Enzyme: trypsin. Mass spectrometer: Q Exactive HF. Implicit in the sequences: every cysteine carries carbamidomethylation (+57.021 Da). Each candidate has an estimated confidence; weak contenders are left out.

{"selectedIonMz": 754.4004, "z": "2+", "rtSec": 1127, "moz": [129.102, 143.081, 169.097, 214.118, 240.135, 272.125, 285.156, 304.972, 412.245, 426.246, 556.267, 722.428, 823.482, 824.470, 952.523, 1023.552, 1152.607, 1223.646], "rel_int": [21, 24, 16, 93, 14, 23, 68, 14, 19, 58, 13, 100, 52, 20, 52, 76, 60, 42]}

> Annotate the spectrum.
y7 722.43, b3 214.12, y10 1023.55, b4 285.16, y11 1152.61, y4 426.25, y8 823.48, y9 952.52, y12 1223.65, b2 143.08, internal AAE 272.13, y8^2 412.25, internal PA 169.10, b7 556.27

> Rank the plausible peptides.
AAAAAEAETPAKPGPR (very high)

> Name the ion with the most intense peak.
m/z 722.428 is y7: the last 7 residues (PAKPGPR), charge 1+.

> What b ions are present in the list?
b2, b3, b4 and b7.